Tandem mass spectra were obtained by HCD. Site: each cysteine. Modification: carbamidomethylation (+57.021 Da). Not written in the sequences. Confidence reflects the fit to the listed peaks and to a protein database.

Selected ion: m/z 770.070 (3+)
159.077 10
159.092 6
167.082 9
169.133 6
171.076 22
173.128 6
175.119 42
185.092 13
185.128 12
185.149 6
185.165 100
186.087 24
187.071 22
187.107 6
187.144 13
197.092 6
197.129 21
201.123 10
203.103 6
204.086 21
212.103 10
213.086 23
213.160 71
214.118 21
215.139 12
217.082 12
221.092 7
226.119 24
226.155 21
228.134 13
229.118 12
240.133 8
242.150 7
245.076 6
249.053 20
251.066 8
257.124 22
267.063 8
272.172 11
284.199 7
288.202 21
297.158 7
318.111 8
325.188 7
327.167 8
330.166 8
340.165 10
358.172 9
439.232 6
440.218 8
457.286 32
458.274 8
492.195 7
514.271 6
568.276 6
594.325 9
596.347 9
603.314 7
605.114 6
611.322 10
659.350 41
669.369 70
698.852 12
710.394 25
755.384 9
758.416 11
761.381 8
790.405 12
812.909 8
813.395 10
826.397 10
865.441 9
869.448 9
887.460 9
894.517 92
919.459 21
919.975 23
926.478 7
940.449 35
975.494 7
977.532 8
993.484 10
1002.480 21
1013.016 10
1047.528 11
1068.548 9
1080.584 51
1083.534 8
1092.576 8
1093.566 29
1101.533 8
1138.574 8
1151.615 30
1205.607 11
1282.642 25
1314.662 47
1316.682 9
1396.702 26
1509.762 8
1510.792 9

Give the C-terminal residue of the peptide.
Glycine [G].

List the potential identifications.
VLAGQ[Deamidated]TLDINMAGEPKPDRPKG - very likely, 95%

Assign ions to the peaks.
457.286 is y4 | 669.369 is y6 | 894.517 is y8 | 1080.584 is y10 | 1151.615 is y11 | 1282.642 is y12 | 1396.702 is y13 | 698.852 is y13^2+ | 1509.762 is y14 | 755.384 is y14^2+ | 812.909 is y15^2+ | 869.448 is y16^2+ | 919.975 is y17^2+ | 1013.016 is y19^2+ | 213.160 is b2 | 284.199 is b3 | 926.478 is b18^2+ | 187.107 is y2-17 | 975.494 is y18-18^2+ | 185.165 is a2 | 242.150 is int LAG | 330.166 is int TLD